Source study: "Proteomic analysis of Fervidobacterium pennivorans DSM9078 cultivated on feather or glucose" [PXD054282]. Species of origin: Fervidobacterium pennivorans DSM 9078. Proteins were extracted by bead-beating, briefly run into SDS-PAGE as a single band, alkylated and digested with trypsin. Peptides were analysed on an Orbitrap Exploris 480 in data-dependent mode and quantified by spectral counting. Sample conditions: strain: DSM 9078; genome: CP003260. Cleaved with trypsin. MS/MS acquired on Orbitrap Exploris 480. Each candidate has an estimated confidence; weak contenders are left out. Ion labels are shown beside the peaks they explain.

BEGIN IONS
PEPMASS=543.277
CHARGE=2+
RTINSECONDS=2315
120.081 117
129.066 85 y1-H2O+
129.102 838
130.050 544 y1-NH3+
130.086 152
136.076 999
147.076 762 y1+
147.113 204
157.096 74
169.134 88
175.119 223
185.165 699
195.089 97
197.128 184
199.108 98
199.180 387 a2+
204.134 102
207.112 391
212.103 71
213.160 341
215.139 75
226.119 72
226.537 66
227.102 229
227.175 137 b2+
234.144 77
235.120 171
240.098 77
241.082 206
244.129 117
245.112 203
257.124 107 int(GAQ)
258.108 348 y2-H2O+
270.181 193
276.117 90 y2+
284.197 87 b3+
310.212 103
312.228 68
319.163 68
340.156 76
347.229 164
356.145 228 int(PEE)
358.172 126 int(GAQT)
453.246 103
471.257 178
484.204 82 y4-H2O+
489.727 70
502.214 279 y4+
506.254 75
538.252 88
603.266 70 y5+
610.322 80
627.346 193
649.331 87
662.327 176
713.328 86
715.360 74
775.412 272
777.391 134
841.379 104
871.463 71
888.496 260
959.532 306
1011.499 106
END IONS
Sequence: LIGAQTPEEQ
Estimated confidence: high
Calculated monoisotopic mass: 1084.5401 Da
Share of listed intensity explained: 27%
Precursor neutral mass: 1084.539 Da